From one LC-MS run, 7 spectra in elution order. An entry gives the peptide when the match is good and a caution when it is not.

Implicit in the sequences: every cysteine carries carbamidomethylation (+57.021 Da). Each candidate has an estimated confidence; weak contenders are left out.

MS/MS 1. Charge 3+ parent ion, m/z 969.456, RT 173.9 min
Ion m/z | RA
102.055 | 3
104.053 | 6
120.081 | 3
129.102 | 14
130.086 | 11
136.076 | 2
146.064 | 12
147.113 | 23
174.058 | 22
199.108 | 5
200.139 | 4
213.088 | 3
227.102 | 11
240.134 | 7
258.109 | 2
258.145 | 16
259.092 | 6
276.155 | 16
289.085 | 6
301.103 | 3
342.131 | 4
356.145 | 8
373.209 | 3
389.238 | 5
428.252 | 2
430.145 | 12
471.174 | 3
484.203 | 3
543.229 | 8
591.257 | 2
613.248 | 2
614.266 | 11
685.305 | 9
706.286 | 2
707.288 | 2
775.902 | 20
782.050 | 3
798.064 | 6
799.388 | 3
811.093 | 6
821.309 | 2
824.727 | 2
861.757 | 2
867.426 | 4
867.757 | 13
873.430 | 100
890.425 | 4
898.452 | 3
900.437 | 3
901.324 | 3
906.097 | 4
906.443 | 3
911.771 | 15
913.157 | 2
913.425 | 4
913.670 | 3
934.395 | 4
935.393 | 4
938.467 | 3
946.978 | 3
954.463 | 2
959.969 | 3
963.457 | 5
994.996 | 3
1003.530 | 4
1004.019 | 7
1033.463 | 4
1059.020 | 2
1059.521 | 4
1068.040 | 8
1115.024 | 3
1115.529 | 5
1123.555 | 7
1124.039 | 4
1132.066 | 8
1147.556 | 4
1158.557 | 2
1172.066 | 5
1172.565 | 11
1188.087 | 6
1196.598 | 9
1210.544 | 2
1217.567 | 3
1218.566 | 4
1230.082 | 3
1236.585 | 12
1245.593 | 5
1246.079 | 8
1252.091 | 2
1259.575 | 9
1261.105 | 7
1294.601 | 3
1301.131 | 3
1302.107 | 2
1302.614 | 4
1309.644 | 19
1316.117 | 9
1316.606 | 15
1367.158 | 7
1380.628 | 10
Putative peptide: [Acetyl]-MDPEEQELLNDYRYRSYSSVIEK
Match confidence: 99%
Peak identities: 147.113 [y1+], 276.155 [y2+], 389.238 [y3+], 775.902 [y12++], 890.425 [y14++], 946.978 [y15++], 1003.530 [y16++], 1068.040 [y17++], 1132.066 [y18++], 1196.598 [y19++], 1261.105 [y20++], 1309.644 [y21++], 873.430 [y21+++], 1367.158 [y22++], 911.771 [y22+++], 174.058 [b1+], 289.085 [b2+], 901.324 [b7+], 1259.575 [b20++], 1316.117 [b21++], 1380.628 [b22++], 129.102 [y1-H2O+], 130.086 [y1-NH3+], 258.145 [y2-H2O+], 938.467 [y15-NH3++], 994.996 [y16-NH3++], 1059.020 [y17-H2O++], 1059.521 [y17-NH3++], 1123.555 [y18-NH3++], 1188.087 [y19-NH3++], 1252.091 [y20-H2O++], 1301.131 [y21-NH3++], 146.064 [a1+], 963.457 [precursor-H2O+++], 342.131 [internal DPE], 356.145 [internal PEE], 471.174 [internal DPEE], 484.203 [internal PEEQ], 613.248 [internal PEEQE], 102.055 [imm(E)], 104.053 [imm(M)], 136.076 [imm(Y)]

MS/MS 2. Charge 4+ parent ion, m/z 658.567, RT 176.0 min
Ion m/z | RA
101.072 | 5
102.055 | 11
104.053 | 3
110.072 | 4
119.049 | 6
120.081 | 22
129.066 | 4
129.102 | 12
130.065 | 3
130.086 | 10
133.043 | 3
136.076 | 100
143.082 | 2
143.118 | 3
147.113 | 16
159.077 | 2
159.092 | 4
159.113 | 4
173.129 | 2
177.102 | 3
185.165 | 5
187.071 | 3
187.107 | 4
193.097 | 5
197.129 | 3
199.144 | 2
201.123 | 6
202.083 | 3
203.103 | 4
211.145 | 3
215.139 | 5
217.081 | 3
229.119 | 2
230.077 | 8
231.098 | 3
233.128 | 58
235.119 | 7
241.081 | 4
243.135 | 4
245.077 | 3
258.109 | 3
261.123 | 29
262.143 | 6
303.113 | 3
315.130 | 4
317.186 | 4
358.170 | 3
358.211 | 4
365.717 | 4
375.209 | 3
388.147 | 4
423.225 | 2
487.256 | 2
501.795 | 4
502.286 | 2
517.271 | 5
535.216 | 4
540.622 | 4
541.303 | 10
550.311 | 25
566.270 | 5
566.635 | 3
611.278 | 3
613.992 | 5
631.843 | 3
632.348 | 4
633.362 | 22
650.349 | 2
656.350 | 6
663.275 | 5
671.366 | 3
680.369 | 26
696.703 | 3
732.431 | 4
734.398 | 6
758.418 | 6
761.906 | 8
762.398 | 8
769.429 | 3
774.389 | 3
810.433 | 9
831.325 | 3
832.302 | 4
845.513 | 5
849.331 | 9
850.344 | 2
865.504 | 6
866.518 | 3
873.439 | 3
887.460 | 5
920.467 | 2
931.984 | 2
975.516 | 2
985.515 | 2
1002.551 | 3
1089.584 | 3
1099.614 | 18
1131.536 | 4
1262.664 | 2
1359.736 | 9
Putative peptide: NDTGFQEGYPYPYPHTLYLLDK
Match confidence: 99%
Peak identities: 147.113 [y1+], 262.143 [y2+], 865.504 [y7+], 1002.551 [y8+], 1099.614 [y9+], 550.311 [y9++], 1262.664 [y10+], 631.843 [y10++], 1359.736 [y11+], 680.369 [y11++], 761.906 [y12++], 810.433 [y13++], 540.622 [y13+++], 920.467 [y15++], 613.992 [y15+++], 230.077 [b2+], 388.147 [b4+], 535.216 [b5+], 663.275 [b6+], 849.331 [b8+], 129.102 [y1-H2O+], 130.086 [y1-NH3+], 633.362 [y5-H2O+], 317.186 [y5-H2O++], 541.303 [y9-H2O++], 671.366 [y11-H2O++], 831.325 [b8-H2O+], 832.302 [b8-NH3+], 202.083 [a2+], 159.077 [internal TG], 187.071 [internal EG], 197.129 [internal TL-H2O], 201.123 [internal LD-CO], 215.139 [internal TL], 217.081 [internal DT], 229.119 [internal LD], 233.128 [internal YP-CO], 235.119 [internal PH], 258.109 [internal QE], 261.123 [internal YP], 315.130 [internal QEG], 101.072 [imm(Q)], 102.055 [imm(E)], 110.072 [imm(H)], 120.081 [imm(F)], 136.076 [imm(Y)], 632.348 [y10++ iso1]

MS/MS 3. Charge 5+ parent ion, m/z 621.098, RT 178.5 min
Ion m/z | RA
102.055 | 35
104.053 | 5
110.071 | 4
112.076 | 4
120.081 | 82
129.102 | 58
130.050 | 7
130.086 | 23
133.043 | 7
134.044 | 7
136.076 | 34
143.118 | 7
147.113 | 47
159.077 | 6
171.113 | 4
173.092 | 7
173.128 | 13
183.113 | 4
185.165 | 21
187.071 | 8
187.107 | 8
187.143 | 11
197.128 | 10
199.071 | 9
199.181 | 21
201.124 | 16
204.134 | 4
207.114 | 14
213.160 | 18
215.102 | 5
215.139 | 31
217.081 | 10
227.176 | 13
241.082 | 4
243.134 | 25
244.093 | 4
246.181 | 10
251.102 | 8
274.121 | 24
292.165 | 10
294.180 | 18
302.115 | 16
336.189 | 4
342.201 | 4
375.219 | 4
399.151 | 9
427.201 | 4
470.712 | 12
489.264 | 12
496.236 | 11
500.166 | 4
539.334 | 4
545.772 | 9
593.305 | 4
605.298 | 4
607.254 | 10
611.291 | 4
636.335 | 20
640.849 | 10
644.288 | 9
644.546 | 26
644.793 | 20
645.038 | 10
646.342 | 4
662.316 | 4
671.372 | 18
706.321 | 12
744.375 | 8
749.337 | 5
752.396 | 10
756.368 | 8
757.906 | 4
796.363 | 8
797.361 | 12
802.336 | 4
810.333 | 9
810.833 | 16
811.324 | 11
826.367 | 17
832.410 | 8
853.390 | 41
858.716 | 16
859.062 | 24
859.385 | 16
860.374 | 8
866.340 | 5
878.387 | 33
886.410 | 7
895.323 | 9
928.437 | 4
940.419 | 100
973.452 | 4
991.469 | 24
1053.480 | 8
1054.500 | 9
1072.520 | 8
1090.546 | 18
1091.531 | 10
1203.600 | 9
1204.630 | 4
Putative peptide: KYPTDGSEIVLLTDGEDNTISGCFNEVK
Match confidence: 99%
Peak identities: 147.113 [y1+], 246.181 [y2+], 375.219 [y3+], 489.264 [y4+], 636.335 [y5+], 796.363 [y6+], 853.390 [y7+], 427.201 [y7++], 940.419 [y8+], 470.712 [y8++], 292.165 [b2+], 605.298 [b5+], 662.316 [b6+], 749.337 [b7+], 878.387 [b8+], 991.469 [b9+], 496.236 [b9++], 1090.546 [b10+], 545.772 [b10++], 129.102 [y1-H2O+], 130.086 [y1-NH3+], 860.374 [b8-H2O+], 973.452 [b9-H2O+], 1072.520 [b10-H2O+], 593.305 [b11-H2O++], 342.201 [internal EIV], 102.055 [imm(E)], 120.081 [imm(F)], 133.043 [imm(C(cam))], 136.076 [imm(Y)]

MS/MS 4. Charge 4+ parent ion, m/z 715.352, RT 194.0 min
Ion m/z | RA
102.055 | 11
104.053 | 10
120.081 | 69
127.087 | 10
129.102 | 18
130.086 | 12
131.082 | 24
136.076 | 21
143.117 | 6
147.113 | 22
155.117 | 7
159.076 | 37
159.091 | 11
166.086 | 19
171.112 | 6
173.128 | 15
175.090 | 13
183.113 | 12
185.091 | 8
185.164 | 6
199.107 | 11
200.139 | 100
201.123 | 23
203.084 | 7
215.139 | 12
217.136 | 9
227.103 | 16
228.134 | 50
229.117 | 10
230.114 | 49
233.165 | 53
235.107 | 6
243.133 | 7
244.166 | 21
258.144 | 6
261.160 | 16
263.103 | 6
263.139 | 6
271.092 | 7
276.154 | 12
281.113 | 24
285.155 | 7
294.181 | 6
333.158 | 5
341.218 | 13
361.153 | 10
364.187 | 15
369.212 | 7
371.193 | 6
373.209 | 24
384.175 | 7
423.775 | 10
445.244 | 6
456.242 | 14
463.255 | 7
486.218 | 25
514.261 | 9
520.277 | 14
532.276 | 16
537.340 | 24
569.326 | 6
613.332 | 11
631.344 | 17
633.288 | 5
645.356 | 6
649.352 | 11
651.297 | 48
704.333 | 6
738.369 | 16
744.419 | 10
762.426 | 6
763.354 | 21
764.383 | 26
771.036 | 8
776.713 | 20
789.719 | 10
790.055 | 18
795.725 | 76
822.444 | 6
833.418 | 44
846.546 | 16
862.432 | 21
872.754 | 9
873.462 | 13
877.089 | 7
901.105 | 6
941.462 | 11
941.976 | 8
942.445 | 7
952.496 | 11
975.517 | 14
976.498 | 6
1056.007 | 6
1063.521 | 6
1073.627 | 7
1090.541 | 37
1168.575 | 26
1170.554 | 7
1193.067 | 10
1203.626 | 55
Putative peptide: SAAMLGN[Deamidated]SEDHTALSRALSQLAEVEEK
Match confidence: 45%
Other candidates: SAAMLGNSEDHTALSRALSQ[Deamidated]LAEVEEK (40%)
Too few site-determining ions to place the modification firmly.
Peak identities for the leading candidate: 147.113 [y1+], 276.154 [y2+], 704.333 [y6+], 822.444 [y15++], 1063.521 [y19++], 738.369 [y20+++], 776.713 [y21+++], 1193.067 [y22++], 795.725 [y22+++], 833.418 [y23+++], 877.089 [y24+++], 159.076 [b2+], 230.114 [b3+], 361.153 [b4+], 129.102 [y1-H2O+], 130.086 [y1-NH3+], 258.144 [y2-H2O+], 131.082 [a2+], 333.158 [a4+], 102.055 [imm(E)], 104.053 [imm(M)]
Probable co-eluting peptide: NILDLVNEFPEK (2+, m/z 715.88): 228.134 [b2+], 341.218 [b3+], 373.209 [y3+], 456.242 [b4+], 520.277 [y4+], 569.326 [b5+], 862.432 [y7+], 975.517 [y8+], 1090.541 [y9+], 1203.626 [y10+]

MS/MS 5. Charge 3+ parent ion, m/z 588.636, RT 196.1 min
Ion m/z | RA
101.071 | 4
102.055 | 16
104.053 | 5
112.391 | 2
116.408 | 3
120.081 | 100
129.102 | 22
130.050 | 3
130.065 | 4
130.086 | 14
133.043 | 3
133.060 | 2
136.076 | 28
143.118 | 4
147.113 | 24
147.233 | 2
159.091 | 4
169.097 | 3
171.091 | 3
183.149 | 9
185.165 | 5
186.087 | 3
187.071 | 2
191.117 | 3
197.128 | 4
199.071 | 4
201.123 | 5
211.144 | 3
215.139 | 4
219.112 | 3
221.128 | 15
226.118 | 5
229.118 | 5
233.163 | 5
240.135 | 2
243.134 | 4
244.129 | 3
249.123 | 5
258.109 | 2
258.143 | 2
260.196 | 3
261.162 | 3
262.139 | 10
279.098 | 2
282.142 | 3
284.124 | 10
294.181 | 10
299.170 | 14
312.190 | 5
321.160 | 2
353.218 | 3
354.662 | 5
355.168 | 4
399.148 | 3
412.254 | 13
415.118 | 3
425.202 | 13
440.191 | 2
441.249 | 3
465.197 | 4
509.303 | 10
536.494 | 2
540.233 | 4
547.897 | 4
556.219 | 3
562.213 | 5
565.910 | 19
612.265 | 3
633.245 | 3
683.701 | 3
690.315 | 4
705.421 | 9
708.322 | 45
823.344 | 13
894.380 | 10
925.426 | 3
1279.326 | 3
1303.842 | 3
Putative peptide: QGLLPLTFADPADYN[Deamidated]K
Match confidence: 99%
Peak identities: 147.113 [y1+], 262.139 [y2+], 425.202 [y3+], 540.233 [y4+], 708.322 [y6+], 354.662 [y6++], 823.344 [y7+], 894.380 [y8+], 186.087 [b2+], 299.170 [b3+], 412.254 [b4+], 509.303 [b5+], 129.102 [y1-H2O+], 130.086 [y1-NH3+], 244.129 [y2-H2O+], 282.142 [b3-NH3+], 705.421 [b7-H2O+], 101.071 [a1+], 169.097 [internal PA], 183.149 [internal LP-CO], 187.071 [internal AD], 191.117 [internal FA-CO], 197.128 [internal LT-H2O], 211.144 [internal LP], 215.139 [internal LT], 219.112 [internal FA], 221.128 [internal TF-CO], 249.123 [internal TF], 279.098 [internal DY], 284.124 [internal ADP], 294.181 [internal PLT-H2O], 312.190 [internal PLT], 399.148 [internal DPAD], 562.213 [internal PADYN[Deamidated]], 120.081 [imm(F)], 136.076 [imm(Y)]

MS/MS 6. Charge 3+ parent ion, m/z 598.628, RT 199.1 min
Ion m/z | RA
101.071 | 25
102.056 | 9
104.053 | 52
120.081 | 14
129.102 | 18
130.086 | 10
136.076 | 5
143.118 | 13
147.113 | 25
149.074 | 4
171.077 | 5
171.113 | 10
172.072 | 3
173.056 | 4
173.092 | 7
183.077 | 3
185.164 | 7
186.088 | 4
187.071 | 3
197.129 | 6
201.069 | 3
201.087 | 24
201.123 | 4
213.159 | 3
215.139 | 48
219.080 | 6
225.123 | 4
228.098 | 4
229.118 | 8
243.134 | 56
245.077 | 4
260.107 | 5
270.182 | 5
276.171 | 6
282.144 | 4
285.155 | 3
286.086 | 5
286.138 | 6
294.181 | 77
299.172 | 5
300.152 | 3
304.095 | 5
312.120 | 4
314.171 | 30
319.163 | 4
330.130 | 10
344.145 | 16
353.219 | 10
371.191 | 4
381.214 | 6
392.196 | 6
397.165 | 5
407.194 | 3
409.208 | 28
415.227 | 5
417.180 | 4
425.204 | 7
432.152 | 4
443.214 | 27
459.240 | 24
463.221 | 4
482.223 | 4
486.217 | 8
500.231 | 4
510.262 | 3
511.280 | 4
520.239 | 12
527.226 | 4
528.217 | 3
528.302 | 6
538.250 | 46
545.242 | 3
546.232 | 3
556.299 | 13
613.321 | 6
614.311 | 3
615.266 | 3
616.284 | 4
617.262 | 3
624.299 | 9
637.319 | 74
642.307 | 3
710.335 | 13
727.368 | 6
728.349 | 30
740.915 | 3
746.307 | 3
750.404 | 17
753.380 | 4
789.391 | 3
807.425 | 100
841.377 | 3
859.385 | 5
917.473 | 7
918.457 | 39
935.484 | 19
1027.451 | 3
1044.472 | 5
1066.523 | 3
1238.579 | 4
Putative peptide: LEAELGN[Deamidated]MQGLVEDFK
Match confidence: 99%
Peak identities: 147.113 [y1+], 294.181 [y2+], 409.208 [y3+], 538.250 [y4+], 637.319 [y5+], 319.163 [y5++], 750.404 [y6+], 807.425 [y7+], 935.484 [y8+], 1066.523 [y9+], 1238.579 [y11+], 243.134 [b2+], 314.171 [b3+], 443.214 [b4+], 556.299 [b5+], 613.321 [b6+], 728.349 [b7+], 859.385 [b8+], 1044.472 [b10+], 129.102 [y1-H2O+], 130.086 [y1-NH3+], 276.171 [y2-H2O+], 520.239 [y4-H2O+], 917.473 [y8-H2O+], 918.457 [y8-NH3+], 459.240 [y8-H2O++], 225.123 [b2-H2O+], 425.204 [b4-H2O+], 710.335 [b7-H2O+], 841.377 [b8-H2O+], 215.139 [a2+], 528.302 [a5+], 143.118 [internal LG-CO], 171.113 [internal LG], 173.056 [internal GN[Deamidated]], 173.092 [internal EA-CO], 183.077 [internal EA-H2O], 185.164 [internal LV-CO], 186.088 [internal QG], 201.087 [internal EA], 201.123 [internal VE-CO], 213.159 [internal LV], 229.118 [internal VE], 245.077 [internal ED], 260.107 [internal MQ], 270.182 [internal GLV], 286.138 [internal LGN[Deamidated]], 299.172 [internal QGL], 304.095 [internal GN[Deamidated]M], 312.120 [internal EAE-H2O], 330.130 [internal EAE], 344.145 [internal VED], 371.191 [internal AELG], 417.180 [internal LGN[Deamidated]M], 432.152 [internal GN[Deamidated]MQ], 101.071 [imm(Q)], 102.056 [imm(E)], 104.053 [imm(M)], 120.081 [imm(F)]

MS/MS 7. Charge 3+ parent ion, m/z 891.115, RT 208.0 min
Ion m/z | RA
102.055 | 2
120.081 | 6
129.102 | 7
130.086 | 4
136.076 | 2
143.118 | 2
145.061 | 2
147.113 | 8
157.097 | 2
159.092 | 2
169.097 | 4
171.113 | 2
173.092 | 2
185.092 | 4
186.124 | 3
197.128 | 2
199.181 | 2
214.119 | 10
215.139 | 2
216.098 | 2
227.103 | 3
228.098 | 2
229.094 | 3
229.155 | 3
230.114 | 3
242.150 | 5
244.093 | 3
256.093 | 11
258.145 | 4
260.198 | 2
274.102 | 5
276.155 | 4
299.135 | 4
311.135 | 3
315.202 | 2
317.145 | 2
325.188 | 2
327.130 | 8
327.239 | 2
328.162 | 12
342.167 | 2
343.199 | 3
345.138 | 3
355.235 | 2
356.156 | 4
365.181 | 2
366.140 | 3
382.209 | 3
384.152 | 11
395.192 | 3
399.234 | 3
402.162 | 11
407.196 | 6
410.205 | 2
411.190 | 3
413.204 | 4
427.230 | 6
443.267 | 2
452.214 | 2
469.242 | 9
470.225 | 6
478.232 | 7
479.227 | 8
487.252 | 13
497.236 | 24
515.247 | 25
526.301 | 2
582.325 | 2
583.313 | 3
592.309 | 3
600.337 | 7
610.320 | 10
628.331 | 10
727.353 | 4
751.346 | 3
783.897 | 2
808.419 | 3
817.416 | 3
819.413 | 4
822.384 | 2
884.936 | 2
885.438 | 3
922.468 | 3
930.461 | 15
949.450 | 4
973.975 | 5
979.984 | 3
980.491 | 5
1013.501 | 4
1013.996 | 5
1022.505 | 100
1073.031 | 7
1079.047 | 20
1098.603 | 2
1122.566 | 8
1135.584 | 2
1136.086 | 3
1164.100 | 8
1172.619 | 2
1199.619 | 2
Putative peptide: N[Deamidated]GTAGLIPSPELQEWRVACIAMEK
Match confidence: 99%
Peak identities: 147.113 [y1+], 276.155 [y2+], 407.196 [y3+], 478.232 [y4+], 751.346 [y6+], 822.384 [y7+], 817.416 [y13++], 930.461 [y15++], 973.975 [y16++], 1022.505 [y17++], 1079.047 [y18++], 1135.584 [y19++], 1164.100 [y20++], 1199.619 [y21++], 274.102 [b3+], 345.138 [b4+], 402.162 [b5+], 515.247 [b6+], 628.331 [b7+], 129.102 [y1-H2O+], 130.086 [y1-NH3+], 258.145 [y2-H2O+], 1013.501 [y17-H2O++], 1013.996 [y17-NH3++], 256.093 [b3-H2O+], 327.130 [b4-H2O+], 384.152 [b5-H2O+], 497.236 [b6-H2O+], 610.320 [b7-H2O+], 145.061 [a2+], 317.145 [a4+], 487.252 [a6+], 600.337 [a7+], 885.438 [precursor-NH3+++], 143.118 [internal GL-CO], 157.097 [internal PS-CO], 171.113 [internal GL], 173.092 [internal TA], 185.092 [internal PS], 227.103 [internal PE], 230.114 [internal GTA], 242.150 [internal LQ], 343.199 [internal TAGL], 355.235 [internal AGLI], 411.190 [internal PSPE], 102.055 [imm(E)], 159.092 [imm(W)], 1136.086 [y19++ iso1]

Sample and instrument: The sample under study is from Homo sapiens. Proteomes of microdissected cells from formalin-fixed paraffin-embedded human colorectal normal mucosa, adenoma and cancer were compared. The design supports comparison of disease groups across patients, with several runs per patient sample. Conditions of this sample: material: colorectal tissue, microdissected cells (FFPE); clinical group: adenoma. Protease for the digest: trypsin. Fragmented using HCD.